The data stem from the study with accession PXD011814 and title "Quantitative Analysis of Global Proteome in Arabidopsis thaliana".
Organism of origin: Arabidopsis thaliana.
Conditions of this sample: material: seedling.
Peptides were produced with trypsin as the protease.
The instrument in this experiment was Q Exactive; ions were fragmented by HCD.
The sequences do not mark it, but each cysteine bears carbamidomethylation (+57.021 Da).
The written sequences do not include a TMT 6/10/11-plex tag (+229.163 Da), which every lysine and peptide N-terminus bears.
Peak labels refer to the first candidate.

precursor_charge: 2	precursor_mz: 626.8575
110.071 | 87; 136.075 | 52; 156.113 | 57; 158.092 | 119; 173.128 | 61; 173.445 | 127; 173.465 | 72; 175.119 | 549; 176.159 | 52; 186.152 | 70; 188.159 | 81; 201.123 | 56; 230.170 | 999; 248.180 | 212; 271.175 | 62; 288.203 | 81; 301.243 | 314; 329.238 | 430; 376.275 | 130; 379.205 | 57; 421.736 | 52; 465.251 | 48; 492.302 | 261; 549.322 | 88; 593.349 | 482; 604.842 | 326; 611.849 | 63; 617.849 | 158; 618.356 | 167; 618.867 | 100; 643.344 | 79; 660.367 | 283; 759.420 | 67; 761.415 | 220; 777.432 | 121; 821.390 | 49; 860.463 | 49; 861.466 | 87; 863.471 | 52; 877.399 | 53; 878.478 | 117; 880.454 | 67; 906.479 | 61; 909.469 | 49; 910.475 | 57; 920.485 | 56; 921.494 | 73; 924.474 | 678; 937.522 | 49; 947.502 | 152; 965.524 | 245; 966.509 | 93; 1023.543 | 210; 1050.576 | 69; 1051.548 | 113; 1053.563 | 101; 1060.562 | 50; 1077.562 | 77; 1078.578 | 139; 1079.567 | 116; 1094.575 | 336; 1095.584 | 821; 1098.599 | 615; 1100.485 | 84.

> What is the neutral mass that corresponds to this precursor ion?
Result 1251.700 Da; calc: (m/z − 1.00728) × 2.

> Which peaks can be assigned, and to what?
| m/z | ion |
|---|---|
| 136.08 | imm(Y) |
| 158.09 | y1-NH3 |
| 173.13 | internal SL-CO |
| 175.12 | y1 |
| 201.12 | internal SL |
| 230.17 | intact tag |
| 271.18 | y2-NH3 |
| 288.20 | y2 |
| 301.24 | a1 |
| 329.24 | b1 |
| 492.30 | b2 |
| 593.35 | b3 |
| 617.85 | parent-H2O 2+ |
| 618.36 | parent-H2O 2+ 13C |
| 643.34 | y6-NH3 |
| 660.37 | y6 |
| 759.42 | b5-H2O |
| 761.42 | y7 |
| 777.43 | b5 |
| 860.46 | b6-H2O |
| 878.48 | b6 |
| 906.48 | y8-H2O |
| 924.47 | y8 |
| 937.52 | a7 |
| 947.50 | b7-H2O |
| 965.52 | b7 |

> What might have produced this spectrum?
VYTPSTSLR, probability 0.99

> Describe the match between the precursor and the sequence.
The computed m/z is 626.8586; the error is therefore -1.7 ppm.